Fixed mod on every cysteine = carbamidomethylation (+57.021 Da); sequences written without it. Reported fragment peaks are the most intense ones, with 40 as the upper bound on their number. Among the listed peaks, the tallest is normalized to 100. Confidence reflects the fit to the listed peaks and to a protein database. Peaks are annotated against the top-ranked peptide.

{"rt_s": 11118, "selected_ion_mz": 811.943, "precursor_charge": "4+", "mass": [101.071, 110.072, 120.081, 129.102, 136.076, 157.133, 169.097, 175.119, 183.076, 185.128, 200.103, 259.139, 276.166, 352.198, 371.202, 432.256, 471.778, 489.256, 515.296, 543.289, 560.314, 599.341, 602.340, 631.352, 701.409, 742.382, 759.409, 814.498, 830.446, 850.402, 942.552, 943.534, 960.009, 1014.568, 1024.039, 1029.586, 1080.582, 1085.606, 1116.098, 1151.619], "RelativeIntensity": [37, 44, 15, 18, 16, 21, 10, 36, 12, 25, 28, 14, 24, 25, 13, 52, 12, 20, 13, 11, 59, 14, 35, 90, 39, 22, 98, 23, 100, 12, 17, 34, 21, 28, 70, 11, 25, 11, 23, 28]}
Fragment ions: 101.071: Imm-Q | 110.072: Imm-H | 157.133: int AL-CO | 169.097: int PA | 175.119: y1 | 185.128: int AL | 200.103: int AQ | 259.139: y2-NH3 | 276.166: y2 | 352.198: b3 | 371.202: y7-H2O^2+ | 432.256: y4 | 471.778: b8^2+ | 489.256: b4 | 515.296: b9^2+ | 543.289: y5-NH3 | 560.314: y5 | 599.341: b11^2+ | 602.340: b5 | 631.352: y6 | 701.409: b6 | 742.382: y7-NH3 | 759.409: y7 | 814.498: b7 | 830.446: y8 | 942.552: b8 | 943.534: y9 | 960.009: b18^2+ | 1014.568: y10 | 1024.039: b19^2+ | 1029.586: b9 | 1080.582: b20^2+ | 1085.606: y11 | 1116.098: b21^2+ | 1151.619: b22^2+
Proposed peptide: TIHHLVIQSPALAAEHAEQLAALAQAQGVTR (very high, 99%)
Modified residues: none; Elemental formula: C142H234N44O43; Calculated mass: 3243.7476 Da; From protein: Phosphoserine phosphatase (serB, A0ABR4RLB3); Organism: Bordetella bronchiseptica; Measured neutral mass: 3243.743 Da; Order not fixed by the main ion series: T1-H3, P10-A11, L12-E18, G28-V29

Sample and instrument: organism=Bordetella bronchiseptica. The peptides result from digestion with trypsin. These spectra were measured on Q Exactive.